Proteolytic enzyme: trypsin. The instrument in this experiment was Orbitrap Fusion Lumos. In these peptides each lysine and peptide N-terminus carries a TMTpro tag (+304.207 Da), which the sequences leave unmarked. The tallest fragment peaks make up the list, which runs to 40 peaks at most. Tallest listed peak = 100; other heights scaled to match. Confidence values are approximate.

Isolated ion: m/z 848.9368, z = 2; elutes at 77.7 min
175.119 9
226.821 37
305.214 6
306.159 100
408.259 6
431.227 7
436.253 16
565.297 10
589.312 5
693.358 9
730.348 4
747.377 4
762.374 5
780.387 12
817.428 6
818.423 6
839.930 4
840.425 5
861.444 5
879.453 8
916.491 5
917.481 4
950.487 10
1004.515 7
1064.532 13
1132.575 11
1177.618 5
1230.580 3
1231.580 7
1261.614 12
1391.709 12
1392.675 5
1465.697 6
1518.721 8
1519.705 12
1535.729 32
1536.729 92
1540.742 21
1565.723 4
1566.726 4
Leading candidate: MEQSVANLVDMR
Conf.: almost certain, 99%
Matched intensity: 53%
Precursor neutral mass: 1695.859 Da
Peaks accounted for:
| m/z | ion |
|---|---|
| 175.119 | y1 |
| 305.214 | tag ion |
| 306.159 | y2 |
| 408.259 | a1 |
| 436.253 | b1 |
| 565.297 | b2 |
| 693.358 | b3 |
| 730.348 | y6-NH3 |
| 747.377 | y6 |
| 762.374 | b4-H2O |
| 780.387 | b4 |
| 818.423 | y7 |
| 839.930 | precursor-H2O(2+) |
| 840.425 | precursor-NH3(2+) |
| 861.444 | b5-H2O |
| 879.453 | b5 |
| 917.481 | y8 |
| 950.487 | b6 |
| 1004.515 | y9 |
| 1064.532 | b7 |
| 1132.575 | y10 |
| 1177.618 | b8 |
| 1261.614 | y11 |
| 1391.709 | b10 |